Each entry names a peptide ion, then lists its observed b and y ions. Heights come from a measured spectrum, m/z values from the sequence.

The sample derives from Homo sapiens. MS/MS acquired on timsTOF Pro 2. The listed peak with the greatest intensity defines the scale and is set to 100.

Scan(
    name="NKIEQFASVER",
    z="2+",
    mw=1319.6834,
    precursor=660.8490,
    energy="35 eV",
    peak_list=[(243.145, 36, "b(2)+"), (356.229, 98, "b(3)+"), (490.262, 65, "y(4)+"), (561.299, 86, "y(5)+"), (613.330, 61, "b(5)+"), (708.367, 42, "y(6)+"), (836.426, 75, "y(7)+"), (965.469, 100, "y(8)+"), (1078.553, 44, "y(9)+")]
)

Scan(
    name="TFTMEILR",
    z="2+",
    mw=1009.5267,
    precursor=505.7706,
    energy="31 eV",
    peak_list=[(249.123, 28, "b(2)+"), (288.203, 15, "y(2)+"), (350.171, 10, "b(3)+"), (401.287, 26, "y(3)+"), (530.330, 35, "y(4)+"), (661.370, 29, "y(5)+"), (762.418, 100, "y(6)+"), (909.486, 7, "y(7)+")]
)

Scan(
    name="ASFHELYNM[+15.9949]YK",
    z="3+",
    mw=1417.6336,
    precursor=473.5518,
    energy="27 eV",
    peak_list=[(310.176, 100, "y(2)+"), (557.255, 81, "y(8)++"), (571.254, 41, "y(4)+"), (630.790, 48, "y(9)++"), (734.318, 45, "y(5)+"), (848.394, 49, "b(7)+"), (976.444, 34, "y(7)+")]
)

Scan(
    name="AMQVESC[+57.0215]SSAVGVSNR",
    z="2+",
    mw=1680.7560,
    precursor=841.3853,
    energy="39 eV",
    peak_list=[(331.143, 46, "b(3)+"), (376.194, 54, "y(3)+"), (430.212, 78, "b(4)+"), (532.284, 100, "y(5)+"), (559.254, 76, "b(5)+"), (631.352, 35, "y(6)+"), (646.286, 68, "b(6)+"), (702.389, 78, "y(7)+"), (789.421, 47, "y(8)+"), (806.317, 35, "b(7)+"), (876.453, 76, "y(9)+"), (1036.484, 59, "y(10)+"), (1051.418, 38, "b(10)+"), (1123.516, 45, "y(11)+"), (1150.487, 36, "b(11)+"), (1252.559, 31, "y(12)+"), (1479.686, 36, "y(14)+")]
)

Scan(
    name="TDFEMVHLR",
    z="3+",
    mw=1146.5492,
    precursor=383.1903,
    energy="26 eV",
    peak_list=[(288.203, 29, "y(2)+"), (425.262, 70, "y(3)+"), (524.330, 87, "y(4)+"), (655.371, 100, "y(5)+"), (784.413, 29, "y(6)+")]
)

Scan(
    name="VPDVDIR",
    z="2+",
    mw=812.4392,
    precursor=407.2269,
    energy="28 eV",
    peak_list=[(288.203, 73, "y(2)+"), (403.230, 77, "y(3)+"), (502.298, 27, "y(4)+"), (617.325, 100, "y(5)+"), (714.378, 66, "y(6)+")]
)

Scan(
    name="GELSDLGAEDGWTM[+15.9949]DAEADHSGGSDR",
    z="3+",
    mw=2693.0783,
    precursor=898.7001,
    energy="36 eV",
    peak_list=[(502.214, 23, "b(5)+"), (615.298, 100, "b(6)+"), (743.357, 70, "b(8)+"), (854.337, 94, "y(16)++"), (911.850, 51, "y(17)++"), (976.372, 55, "y(18)++"), (1040.401, 44, "y(20)++"), (1154.456, 5, "y(22)++")]
)

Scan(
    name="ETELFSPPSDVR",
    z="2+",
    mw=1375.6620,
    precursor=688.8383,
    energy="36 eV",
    peak_list=[(360.140, 100, "b(3)+"), (573.299, 75, "y(5)+"), (670.352, 89, "y(6)+"), (757.384, 85, "y(7)+"), (804.377, 79, "b(7)+"), (904.452, 73, "y(8)+"), (1017.536, 19, "y(9)+")]
)

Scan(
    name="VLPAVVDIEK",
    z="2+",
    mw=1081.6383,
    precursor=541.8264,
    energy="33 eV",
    peak_list=[(389.239, 43, "y(3)+"), (504.266, 33, "y(4)+"), (603.335, 53, "y(5)+"), (702.403, 81, "y(6)+"), (773.440, 49, "y(7)+"), (870.493, 100, "y(8)+"), (983.577, 35, "y(9)+")]
)

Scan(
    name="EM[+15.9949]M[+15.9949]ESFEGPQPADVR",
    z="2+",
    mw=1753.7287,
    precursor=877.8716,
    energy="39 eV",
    peak_list=[(389.214, 79, "y(3)+"), (460.251, 63, "y(4)+"), (553.163, 32, "b(4)+"), (557.304, 100, "y(5)+"), (782.416, 80, "y(7)+"), (839.437, 61, "y(8)+"), (916.306, 55, "b(7)+"), (1331.623, 49, "y(12)+")]
)

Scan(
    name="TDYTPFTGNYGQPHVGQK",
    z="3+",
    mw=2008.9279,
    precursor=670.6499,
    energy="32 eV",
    peak_list=[(380.145, 65, "b(3)+"), (431.261, 89, "y(4)+"), (481.193, 68, "b(4)+"), (564.283, 76, "y(10)++"), (578.246, 70, "b(5)+"), (665.373, 65, "y(6)+"), (765.378, 74, "y(14)++"), (815.902, 76, "y(15)++"), (850.453, 100, "y(8)+")]
)

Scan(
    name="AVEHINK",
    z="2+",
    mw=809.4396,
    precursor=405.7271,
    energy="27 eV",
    peak_list=[(261.156, 68, "y(2)+"), (374.240, 100, "y(3)+"), (437.214, 57, "b(4)+"), (511.299, 36, "y(4)+"), (550.298, 80, "b(5)+"), (640.341, 44, "y(5)+"), (664.341, 35, "b(6)+"), (739.410, 78, "y(6)+")]
)

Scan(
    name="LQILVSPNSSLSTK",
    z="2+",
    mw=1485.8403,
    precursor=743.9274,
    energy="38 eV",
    peak_list=[(242.150, 26, "b(2)+"), (248.160, 18, "y(2)+"), (355.234, 100, "b(3)+"), (448.277, 32, "y(4)+"), (468.318, 58, "b(4)+"), (535.309, 17, "y(5)+"), (567.386, 29, "b(5)+"), (622.341, 22, "y(6)+"), (654.419, 20, "b(6)+"), (736.384, 21, "y(7)+"), (833.436, 82, "y(8)+"), (920.468, 76, "y(9)+"), (1019.537, 64, "y(10)+"), (1039.578, 15, "b(10)+"), (1132.621, 42, "y(11)+"), (1245.705, 26, "y(12)+")]
)